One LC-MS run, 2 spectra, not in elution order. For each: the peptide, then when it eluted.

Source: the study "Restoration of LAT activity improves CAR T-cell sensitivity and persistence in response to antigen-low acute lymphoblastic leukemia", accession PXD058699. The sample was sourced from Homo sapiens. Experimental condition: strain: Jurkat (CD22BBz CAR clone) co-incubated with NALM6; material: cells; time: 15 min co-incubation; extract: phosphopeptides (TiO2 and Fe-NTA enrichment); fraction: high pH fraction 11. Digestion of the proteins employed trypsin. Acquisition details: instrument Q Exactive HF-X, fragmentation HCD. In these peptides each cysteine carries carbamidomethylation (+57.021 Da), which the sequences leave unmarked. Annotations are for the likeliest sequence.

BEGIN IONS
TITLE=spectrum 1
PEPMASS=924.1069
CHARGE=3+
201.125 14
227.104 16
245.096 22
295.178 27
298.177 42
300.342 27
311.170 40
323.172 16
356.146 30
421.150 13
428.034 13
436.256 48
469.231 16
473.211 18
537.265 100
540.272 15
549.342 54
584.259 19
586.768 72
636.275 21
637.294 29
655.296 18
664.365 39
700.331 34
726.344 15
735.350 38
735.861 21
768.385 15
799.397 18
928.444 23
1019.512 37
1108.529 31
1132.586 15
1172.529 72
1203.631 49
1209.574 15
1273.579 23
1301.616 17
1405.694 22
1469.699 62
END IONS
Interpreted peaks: 311.170 = y2 +CK(+4.03), 537.265 = y4 +PE, 700.331 = y5 +Y, 799.397 = y6 +V, 928.444 = y7 +E, 1172.529 = y9 +PM(+15.99), 586.768 = y9^2+, 1273.579 = y10 +T, 637.294 = y10^2+, 1469.699 = y12 +PV, 735.350 = y12^2+, 421.150 = b4, 1301.616 = b12, 1108.529 = y9-CH4SO, 1209.574 = y10-CH4SO, 1405.694 = y12-CH4SO, 726.344 = y12-H2O^2+, 323.172 = b4-H3PO4, 436.256 = b5-H3PO4, 549.342 = b6-H3PO4, 664.365 = b7-H3PO4, 1019.512 = b10-H3PO4, 1132.586 = b11-H3PO4, 1203.631 = b12-H3PO4, 201.125 = internal-VT, 227.104 = internal-PE, 245.096 = internal-PM(+15.99), 298.177 = internal-PVT, 356.146 = internal-PEE, 469.231 = internal-PEEL, 473.211 = internal-PM(+15.99)EV, 540.272 = internal-PEELA, 636.275 = internal-PM(+15.99)EVY
Sequences that fit:
1. GS(+79.97)PVLLDPEELAPVTPM(+15.99)EVYPECK(+4.03) (0.99)
Recorded at 118.2 min

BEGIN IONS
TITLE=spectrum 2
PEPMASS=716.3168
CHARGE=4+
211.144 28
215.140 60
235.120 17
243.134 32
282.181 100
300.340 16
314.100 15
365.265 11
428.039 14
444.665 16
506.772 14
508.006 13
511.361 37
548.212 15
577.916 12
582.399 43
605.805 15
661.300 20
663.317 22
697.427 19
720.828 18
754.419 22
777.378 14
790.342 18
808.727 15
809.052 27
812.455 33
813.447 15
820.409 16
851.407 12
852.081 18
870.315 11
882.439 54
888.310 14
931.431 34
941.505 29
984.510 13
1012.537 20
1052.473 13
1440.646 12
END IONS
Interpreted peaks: 511.361 = y4, 582.399 = y5 +A, 697.427 = y6 +D, 812.455 = y7 +D, 941.505 = y8 +E, 1012.537 = y9 +A, 506.772 = y9^2+, 931.431 = y16^2+, 243.134 = b2 +IE, 888.310 = b7, 444.665 = b7^2+, 605.805 = y11-H3PO4^2+, 663.317 = y12-H3PO4^2+, 1440.646 = y13-H3PO4, 720.828 = y13-H3PO4^2+, 777.378 = y14-H3PO4^2+, 882.439 = y16-H3PO4^2+, 790.342 = b7-H3PO4, 870.315 = b7-H2O, 215.140 = a2, 211.144 = internal-IP, 235.120 = internal-PH
Sequences that fit:
1. IEDS(+79.97)EPHIPLIDDT(+79.97)DAEDDAPTK(+4.03)R(+6.02) (0.99)
Recorded at 91.0 min